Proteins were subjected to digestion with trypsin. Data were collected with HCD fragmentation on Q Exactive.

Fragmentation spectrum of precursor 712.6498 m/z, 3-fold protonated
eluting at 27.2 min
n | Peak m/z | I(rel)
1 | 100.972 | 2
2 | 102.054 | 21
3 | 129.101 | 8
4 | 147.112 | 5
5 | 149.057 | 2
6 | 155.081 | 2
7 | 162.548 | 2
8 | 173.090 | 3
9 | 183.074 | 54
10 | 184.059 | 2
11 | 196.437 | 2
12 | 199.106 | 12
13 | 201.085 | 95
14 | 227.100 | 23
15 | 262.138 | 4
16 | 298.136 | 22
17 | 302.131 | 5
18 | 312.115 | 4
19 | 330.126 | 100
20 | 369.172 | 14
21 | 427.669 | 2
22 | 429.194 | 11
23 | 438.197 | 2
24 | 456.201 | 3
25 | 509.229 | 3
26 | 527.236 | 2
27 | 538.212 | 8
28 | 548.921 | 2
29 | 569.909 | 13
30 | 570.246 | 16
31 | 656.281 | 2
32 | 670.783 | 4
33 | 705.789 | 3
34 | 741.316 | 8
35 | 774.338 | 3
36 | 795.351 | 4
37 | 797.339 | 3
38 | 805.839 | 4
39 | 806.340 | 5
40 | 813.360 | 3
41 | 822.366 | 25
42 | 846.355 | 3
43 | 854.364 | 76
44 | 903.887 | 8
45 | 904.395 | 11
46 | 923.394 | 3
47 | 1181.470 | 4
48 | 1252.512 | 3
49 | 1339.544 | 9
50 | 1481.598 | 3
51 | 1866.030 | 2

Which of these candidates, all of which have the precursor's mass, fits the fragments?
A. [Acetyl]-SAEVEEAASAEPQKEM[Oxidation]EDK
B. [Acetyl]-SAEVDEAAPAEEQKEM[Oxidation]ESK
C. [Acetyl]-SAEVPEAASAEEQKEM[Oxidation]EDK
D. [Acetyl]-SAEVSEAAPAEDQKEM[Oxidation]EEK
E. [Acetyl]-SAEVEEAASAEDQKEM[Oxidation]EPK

C.

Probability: 0.99
Annotation:
m/z 102.054: a1
m/z 129.101: y1-H2O
m/z 147.112: y1
m/z 173.090: a2
m/z 183.074: b2-H2O
m/z 199.106: internal-PE-CO
m/z 201.085: b2
m/z 227.100: internal-PE
m/z 262.138: y2
m/z 298.136: internal-PEA
m/z 302.131: a3
m/z 312.115: b3-H2O
m/z 330.126: b3
m/z 369.172: internal-PEAA
m/z 429.194: b4
m/z 456.201: internal-PEAAS
m/z 527.236: internal-PEAASA
m/z 538.212: y4
m/z 741.316: y13++
m/z 795.351: y6
m/z 805.839: y14++
m/z 806.340: y14++ 13C
m/z 822.366: y15-CH4SO++
m/z 854.364: y15++
m/z 903.887: y16++
m/z 904.395: y16++ 13C
m/z 923.394: y7
m/z 1252.512: y10
m/z 1339.544: y11